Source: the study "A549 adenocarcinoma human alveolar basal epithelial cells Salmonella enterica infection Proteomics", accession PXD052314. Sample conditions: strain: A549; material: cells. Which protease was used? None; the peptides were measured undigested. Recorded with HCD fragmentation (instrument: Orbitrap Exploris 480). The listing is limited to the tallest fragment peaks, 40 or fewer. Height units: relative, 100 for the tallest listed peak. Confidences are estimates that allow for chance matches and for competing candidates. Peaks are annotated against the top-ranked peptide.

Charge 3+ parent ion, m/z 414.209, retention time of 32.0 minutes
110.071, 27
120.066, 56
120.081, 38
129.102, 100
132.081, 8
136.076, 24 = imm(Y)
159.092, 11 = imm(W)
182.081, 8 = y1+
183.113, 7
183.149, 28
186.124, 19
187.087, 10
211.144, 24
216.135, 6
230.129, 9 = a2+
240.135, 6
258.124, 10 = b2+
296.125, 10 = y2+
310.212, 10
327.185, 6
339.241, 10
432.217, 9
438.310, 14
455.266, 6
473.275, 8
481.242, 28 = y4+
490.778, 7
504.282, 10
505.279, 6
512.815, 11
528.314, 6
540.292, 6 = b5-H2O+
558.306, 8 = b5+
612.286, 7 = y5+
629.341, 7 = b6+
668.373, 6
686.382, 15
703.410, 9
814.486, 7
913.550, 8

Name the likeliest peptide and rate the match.
AWKATAMGKNY
Probability: 99%

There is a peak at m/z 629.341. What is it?
The peak at m/z 629.341 comes from b6+, that is, the first 6 residues (AWKATA), charge 1+.